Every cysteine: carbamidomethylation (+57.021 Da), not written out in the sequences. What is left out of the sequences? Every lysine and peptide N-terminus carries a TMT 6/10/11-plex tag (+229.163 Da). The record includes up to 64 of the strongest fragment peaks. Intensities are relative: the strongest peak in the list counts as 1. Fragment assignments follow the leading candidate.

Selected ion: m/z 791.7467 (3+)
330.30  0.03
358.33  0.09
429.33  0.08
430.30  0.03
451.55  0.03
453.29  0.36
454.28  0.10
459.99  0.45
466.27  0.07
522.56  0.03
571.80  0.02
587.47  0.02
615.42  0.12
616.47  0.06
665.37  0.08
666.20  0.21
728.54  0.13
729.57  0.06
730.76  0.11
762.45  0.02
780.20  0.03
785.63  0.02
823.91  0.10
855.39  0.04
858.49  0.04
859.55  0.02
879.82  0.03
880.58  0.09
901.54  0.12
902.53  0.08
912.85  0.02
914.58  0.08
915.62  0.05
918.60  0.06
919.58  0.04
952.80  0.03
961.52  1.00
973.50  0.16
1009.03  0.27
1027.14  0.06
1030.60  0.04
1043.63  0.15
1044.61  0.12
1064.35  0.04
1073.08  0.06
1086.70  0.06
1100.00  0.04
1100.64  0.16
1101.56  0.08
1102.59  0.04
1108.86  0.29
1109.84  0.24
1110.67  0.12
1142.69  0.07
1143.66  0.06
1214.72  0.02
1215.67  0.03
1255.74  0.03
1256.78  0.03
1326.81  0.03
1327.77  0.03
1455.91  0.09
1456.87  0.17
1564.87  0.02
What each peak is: y3 +MFR 453.29, y5 +PD 665.37, y7 +PR 918.60, y7^2 459.99, y11^2 666.20, y12^2 +E 730.76, b1 +Q 358.33, b2 +A 429.33, b3 +W 615.42, b4 +L 728.54, b5 +G 785.63, b6 +E 914.58, b7 +E 1043.63, b8 +V 1142.69, b9 +L 1255.74, b10 +A 1326.81, b11 +E 1455.91, y7-NH3 901.54, y8-NH3 1030.60, y10-NH3 1214.72, a1 330.30, a3 587.47, b2 iso1 430.30, y3 iso1 454.28, b4 iso1 729.57, y7-NH3 iso1 902.53, b6 iso1 915.62, y7 iso1 919.58, b7 iso1 1044.61, b8 iso1 1143.66, b10 iso1 1327.77
Possible sequences: {"QAWLGEEVLAEPRPDMFR": 0.99}
Modified residues: only the fixed ones | Formula: C104[13C]4H166N27[15N]O30S | Calculated monoisotopic mass: 2372.2150 Da | Precursor error: +1.4 ppm | Explained intensity: 46% | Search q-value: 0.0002 | Protein: Regulator of G-protein signaling 14 (RGS14, O43566) | Residues: 139-156

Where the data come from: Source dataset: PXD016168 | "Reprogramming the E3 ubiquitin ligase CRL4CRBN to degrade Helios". The specimen is from Homo sapiens. Sample conditions: run type: fraction series; strain: Jurkat; material: cells; health: T-cell acute lymphoblastic leukemia cell line; time: 4 hours; tmt channels: vehicle (DMSO) x3, ALV1 1 µM, ALV2 1 µM; fraction: 20. Proteins were subjected to digestion with trypsin. MS/MS on Orbitrap Fusion Lumos, fragmentation by CID. Fragments were measured at unit resolution, so match them within 0.5 m/z.